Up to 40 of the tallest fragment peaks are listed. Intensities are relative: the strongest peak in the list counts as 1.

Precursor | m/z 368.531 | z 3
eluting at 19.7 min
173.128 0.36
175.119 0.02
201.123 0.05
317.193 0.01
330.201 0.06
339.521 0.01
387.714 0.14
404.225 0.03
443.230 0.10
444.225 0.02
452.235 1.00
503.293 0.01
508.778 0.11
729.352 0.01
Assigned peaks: a2+ at 173.128, y1+ at 175.119, b2+ at 201.123, y3+ at 317.193, y6++ at 330.201, y9+++ at 339.521, y7++ at 387.714, y4+ at 404.225, y8-H2O++ at 443.230, y8++ at 452.235, y5+ at 503.293, y9++ at 508.778
What it could be: {"SLEDRVSAAR": "99%"}
Mods: none
Calculated mass: 1102.5731 Da
Share of listed intensity explained: 98%
Backbone bonds with an ion: 8 of 9
Order not shown by the fragments: none

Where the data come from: Fragmentation | HCD. These are synthetic peptides, not a digest.